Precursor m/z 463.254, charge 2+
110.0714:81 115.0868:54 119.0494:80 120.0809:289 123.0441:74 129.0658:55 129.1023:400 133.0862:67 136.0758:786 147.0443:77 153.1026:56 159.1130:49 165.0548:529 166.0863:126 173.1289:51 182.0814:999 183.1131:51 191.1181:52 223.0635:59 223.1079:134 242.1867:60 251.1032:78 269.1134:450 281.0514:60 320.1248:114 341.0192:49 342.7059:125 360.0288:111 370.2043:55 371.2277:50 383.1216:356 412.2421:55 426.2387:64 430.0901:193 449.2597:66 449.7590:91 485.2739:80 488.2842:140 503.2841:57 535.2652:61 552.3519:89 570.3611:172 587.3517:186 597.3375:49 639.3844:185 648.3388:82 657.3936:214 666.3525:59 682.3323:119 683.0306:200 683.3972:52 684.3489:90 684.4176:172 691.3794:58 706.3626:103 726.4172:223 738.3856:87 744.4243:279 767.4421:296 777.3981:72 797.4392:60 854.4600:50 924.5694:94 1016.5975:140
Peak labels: 182.0814 = y1 +Y, 269.1134 = y2 +S, 797.4392 = y7, 854.4600 = y8 +G, 129.0658 = b2 +AG, 570.3611 = b6, 657.3936 = b7 +S, 744.4243 = b8 +S, 251.1032 = y2-H2O, 552.3519 = b6-H2O, 639.3844 = b7-H2O, 726.4172 = b8-H2O, 136.0758 = immonium Y
Best hit: AGLKTVSSY (low); else KLTVQSSY (very low)
The fragments do not clearly separate these candidates.
Neutral mass: 924.493 Da

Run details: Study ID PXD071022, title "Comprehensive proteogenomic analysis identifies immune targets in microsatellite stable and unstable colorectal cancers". The sample was obtained from Homo sapiens. Sample details: material: primary tumor tissue (colon); clinical group: colorectal adenocarcinoma; extract: HLA class I peptides (W6/32 immunoprecipitation). Protease treatment was omitted before the peptides were measured. Instrument: Orbitrap Ascend.